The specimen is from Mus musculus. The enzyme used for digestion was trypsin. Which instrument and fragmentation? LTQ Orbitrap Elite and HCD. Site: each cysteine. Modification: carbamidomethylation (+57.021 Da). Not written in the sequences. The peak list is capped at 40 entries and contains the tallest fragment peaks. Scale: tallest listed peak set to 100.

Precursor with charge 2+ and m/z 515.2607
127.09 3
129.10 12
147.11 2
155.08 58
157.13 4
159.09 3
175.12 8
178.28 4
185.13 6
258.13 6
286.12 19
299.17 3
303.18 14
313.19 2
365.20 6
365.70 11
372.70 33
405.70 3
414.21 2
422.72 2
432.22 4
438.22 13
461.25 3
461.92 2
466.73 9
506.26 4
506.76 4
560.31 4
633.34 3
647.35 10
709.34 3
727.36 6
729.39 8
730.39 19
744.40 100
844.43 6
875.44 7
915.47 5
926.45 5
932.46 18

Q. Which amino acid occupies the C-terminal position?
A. Arginine, R.

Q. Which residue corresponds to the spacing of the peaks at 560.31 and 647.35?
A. The spacing of 87.04 matches serine (S), whose residue mass is 87.03.

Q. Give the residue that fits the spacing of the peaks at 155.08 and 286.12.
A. For a gap of 131.04, the match is methionine (M), with residue mass 131.04.

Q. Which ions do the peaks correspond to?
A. 175.12 y1 +R | 303.18 y2 +Q | 432.22 y3 +E | 560.31 y4 +K | 647.35 y5 +S | 744.40 y6 +P | 372.70 y6²⁺ | 875.44 y7 +M | 438.22 y7²⁺ | 932.46 y8 +G | 466.73 y8²⁺ | 155.08 b2 +PG | 286.12 b3 +M | 414.21 y3-H2O | 709.34 b7-H2O | 127.09 a2 | 258.13 a3 | 506.26 precursor-H2O²⁺ | 313.19 internal-PSK

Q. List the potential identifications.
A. PGMPSKEQR
Reliability: near certain, 99%
Close rivals: nothing close

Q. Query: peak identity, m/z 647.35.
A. m/z 647.35 is due to y5, that is, the last 5 residues (SKEQR), charge 1+.

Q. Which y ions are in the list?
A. y1, y2, y3, y4, y5, y6, y7 and y8.

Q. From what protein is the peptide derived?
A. ATP-dependent RNA helicase DDX4 (Ddx4, Q61496), residues 440 to 448.